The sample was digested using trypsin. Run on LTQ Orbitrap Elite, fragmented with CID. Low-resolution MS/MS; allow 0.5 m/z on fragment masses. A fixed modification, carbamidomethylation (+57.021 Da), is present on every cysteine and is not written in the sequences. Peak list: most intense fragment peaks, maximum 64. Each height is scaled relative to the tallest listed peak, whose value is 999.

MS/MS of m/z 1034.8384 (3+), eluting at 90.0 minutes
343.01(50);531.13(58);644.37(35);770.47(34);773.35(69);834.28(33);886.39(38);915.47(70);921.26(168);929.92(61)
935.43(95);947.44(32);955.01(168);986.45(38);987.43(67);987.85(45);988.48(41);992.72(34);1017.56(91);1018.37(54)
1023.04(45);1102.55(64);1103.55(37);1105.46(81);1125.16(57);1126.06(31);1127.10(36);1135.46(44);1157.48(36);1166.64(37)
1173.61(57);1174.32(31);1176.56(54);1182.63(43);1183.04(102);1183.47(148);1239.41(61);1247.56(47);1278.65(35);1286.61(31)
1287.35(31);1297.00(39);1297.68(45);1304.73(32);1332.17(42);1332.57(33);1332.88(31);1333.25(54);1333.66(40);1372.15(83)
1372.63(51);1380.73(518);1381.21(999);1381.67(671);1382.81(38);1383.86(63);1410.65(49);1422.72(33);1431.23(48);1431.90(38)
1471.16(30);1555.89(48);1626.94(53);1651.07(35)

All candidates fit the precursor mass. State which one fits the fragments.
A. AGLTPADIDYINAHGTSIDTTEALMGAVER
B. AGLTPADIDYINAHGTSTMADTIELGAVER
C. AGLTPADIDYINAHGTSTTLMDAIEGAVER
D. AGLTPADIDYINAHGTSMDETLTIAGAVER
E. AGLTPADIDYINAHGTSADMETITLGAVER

AGLTPADIDYINAHGTSTMADTIELGAVER, listed as B. The number of matched b and y ions is 14 for A, 20 for B, 16 for C, 14 for D and 15 for E.

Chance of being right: 99%
Labelled peaks: y5 531.13 | y6 644.37 | y7 773.35 | y8 886.39 | y9 987.43 | y10 1102.55 | y11 1173.61 | y12 1304.73 | y18++ 929.92 | y21++ 1125.16 | y22++ 1183.04 | y25++ 1332.17 | y26++ 1380.73 | y27++ 1431.23 | b4 343.01 | b10 1017.56 | b13-H2O 1297.68 | y26-NH3++ or y26-H2O++ 1372.15 | b10 iso1 1018.37 | y10 iso1 1103.55